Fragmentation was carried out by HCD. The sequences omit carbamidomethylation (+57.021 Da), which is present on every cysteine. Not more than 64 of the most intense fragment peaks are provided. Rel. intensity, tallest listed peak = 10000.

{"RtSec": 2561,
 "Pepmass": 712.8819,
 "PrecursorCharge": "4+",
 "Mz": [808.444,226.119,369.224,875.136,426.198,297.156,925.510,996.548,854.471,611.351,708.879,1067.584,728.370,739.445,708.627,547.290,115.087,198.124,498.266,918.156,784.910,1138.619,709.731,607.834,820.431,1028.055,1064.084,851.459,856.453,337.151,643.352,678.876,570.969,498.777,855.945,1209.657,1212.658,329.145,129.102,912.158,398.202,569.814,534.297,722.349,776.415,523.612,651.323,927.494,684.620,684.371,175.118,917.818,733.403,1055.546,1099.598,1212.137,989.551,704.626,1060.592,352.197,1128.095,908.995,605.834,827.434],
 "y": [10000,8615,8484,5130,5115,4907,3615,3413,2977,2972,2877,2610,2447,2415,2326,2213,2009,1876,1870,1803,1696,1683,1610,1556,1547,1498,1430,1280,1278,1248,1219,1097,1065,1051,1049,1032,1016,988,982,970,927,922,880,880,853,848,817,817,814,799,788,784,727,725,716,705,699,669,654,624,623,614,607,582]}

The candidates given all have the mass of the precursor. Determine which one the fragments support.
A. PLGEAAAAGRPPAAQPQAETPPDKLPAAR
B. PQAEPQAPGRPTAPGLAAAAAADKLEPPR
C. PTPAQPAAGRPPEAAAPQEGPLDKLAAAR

PQAEPQAPGRPTAPGLAAAAAADKLEPPR, candidate B. Totals of matched b and y ions: 2 for A, 33 for B and 3 for C.

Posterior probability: 99%
Explained peaks: y1+ 175.12, y3+ 369.22, y4+ 498.27, y5+ 611.35, y6+ 739.45, y7+ 854.47, y8+ 925.51, y9+ 996.55, y9++ 498.78, y10+ 1067.58, y10++ 534.30, y11+ 1138.62, y11++ 569.81, y12+ 1209.66, y19++ 909.00, y22++ 1064.08, y22+++ 709.73, y23++ 1099.60, y23+++ 733.40, y25+++ 808.44, y26+++ 851.46, y27+++ 875.14, y28+++ 917.82, b2+ 226.12, b3+ 297.16, b4+ 426.20, b7+ 722.35, b15++ 728.37, b16++ 784.91, b17++ 820.43, b18++ 855.95, b23++ 1055.55, b26+++ 827.43, y3-NH3+ 352.20, a2+ 198.12, a4+ 398.20, p-NH3++++ 708.63, int(QAE) 329.15, p-NH3++++ 13C 708.88, b18++ 13C 856.45, y28+++ 13C 918.16